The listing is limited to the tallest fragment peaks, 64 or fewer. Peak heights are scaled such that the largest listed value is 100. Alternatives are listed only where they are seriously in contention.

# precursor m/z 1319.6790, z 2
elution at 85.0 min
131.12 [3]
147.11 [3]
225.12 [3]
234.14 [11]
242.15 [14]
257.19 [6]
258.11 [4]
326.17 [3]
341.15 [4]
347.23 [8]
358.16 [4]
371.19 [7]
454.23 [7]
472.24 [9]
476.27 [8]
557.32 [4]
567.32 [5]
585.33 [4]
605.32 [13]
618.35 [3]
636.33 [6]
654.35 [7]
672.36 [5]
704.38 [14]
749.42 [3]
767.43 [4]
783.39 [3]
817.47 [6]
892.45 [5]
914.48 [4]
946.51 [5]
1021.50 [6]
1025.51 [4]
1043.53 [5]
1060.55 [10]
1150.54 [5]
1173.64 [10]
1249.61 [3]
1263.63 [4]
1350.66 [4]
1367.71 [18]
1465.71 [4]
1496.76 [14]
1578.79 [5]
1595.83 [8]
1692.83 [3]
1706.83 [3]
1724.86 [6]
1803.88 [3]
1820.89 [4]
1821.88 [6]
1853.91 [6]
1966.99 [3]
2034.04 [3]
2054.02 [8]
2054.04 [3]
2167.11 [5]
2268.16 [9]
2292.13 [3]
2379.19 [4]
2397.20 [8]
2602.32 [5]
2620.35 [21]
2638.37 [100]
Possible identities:
1) LQETLSLEEVEGHLNEIVEEISK [confident, 99%]
Calculated mass: 2637.3385 Da | Mass error: +1.9 ppm | Backbone bonds with an ion: 20 of 22 | Precursor neutral mass: 2637.343 Da
Ion assignments: 147.11 [y_1], 225.12 [b_2-17], 234.14 [y_2], 242.15 [b_2], 347.23 [y_3], 371.19 [b_3], 454.23 [b_4-18], 472.24 [b_4], 476.27 [y_4], 567.32 [b_5-18], 585.33 [b_5], 605.32 [y_5], 654.35 [b_6-18], 672.36 [b_6], 704.38 [y_6], 767.43 [b_7-18], 817.47 [y_7], 914.48 [b_8], 946.51 [y_8], 1025.51 [b_9-18], 1043.53 [b_9], 1060.55 [y_9], 1173.64 [y_10], 1367.71 [y_12], 1465.71 [b_13], 1496.76 [y_13], 1578.79 [b_14], 1595.83 [y_14], 1692.83 [b_15], 1724.86 [y_15], 1803.88 [b_16-18], 1821.88 [b_16], 1853.91 [y_16], 1966.99 [y_17], 2034.04 [b_18], 2054.02 [y_18], 2167.11 [y_19], 2268.16 [y_20], 2292.13 [b_20], 2379.19 [y_21-18], 2397.20 [y_21]

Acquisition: Proteolytic enzyme: trypsin.